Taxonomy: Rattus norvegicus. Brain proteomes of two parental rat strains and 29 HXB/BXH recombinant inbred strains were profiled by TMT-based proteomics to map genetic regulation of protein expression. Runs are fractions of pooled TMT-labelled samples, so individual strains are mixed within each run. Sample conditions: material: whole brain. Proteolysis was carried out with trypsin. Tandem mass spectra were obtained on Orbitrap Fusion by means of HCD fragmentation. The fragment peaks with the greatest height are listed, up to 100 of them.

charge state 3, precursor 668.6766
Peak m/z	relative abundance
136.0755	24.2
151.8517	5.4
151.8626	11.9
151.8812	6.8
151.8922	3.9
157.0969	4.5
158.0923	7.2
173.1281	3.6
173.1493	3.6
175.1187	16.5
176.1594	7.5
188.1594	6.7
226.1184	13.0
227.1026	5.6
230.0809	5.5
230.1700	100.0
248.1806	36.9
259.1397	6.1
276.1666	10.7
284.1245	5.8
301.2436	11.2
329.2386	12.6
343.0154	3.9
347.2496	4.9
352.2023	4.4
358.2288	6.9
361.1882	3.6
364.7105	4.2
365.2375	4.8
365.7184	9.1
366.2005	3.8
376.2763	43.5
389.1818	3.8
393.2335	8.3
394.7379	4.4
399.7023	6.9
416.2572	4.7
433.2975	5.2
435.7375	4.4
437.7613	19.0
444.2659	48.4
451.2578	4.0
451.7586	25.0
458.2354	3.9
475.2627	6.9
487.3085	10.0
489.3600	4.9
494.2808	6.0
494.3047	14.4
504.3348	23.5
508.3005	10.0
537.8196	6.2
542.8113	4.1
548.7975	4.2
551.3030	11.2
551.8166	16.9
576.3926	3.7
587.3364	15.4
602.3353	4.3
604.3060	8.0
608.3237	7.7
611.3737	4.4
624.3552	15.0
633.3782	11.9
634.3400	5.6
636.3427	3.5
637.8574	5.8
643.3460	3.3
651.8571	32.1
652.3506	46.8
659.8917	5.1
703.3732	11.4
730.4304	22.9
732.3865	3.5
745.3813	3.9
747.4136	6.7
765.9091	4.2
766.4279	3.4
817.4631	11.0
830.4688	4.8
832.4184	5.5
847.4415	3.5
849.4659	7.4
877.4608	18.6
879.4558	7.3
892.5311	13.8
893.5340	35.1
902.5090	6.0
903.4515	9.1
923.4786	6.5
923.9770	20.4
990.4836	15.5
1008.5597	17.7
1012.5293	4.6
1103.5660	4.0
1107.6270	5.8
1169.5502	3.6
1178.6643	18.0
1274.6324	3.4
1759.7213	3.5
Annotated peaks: imm Y (136.0755), cleaved tag (230.1700), a1 (365.2375), y4(2+) (365.7184), y1 (376.2763), PQY internal (389.1818), b1 (393.2335), y2-17 (487.3085), b2 (494.2808), y2 (504.3348), b3 (551.3030), a4 (624.3552), y3 (633.3782), b4-18 (634.3400), b4 (652.3506), y4 (730.4304), y5 (817.4631), a6 (849.4659), b6 (877.4608), b8-18 (1169.5502)
Match: [TMT6plex]-YTGTPQYM[Oxidation]SPEQK[TMT6plex], probability 99%
Modifications: a TMT 6/10/11-plex tag on the N-terminus, oxidation on M8 and a TMT 6/10/11-plex tag on K13
Precursor error: +0.2 ppm
Matched intensity: 35%
Species: Rattus norvegicus
Observed mass: 2003.008 Da
Residues the ladder does not order: P5-Q6, Y7-M8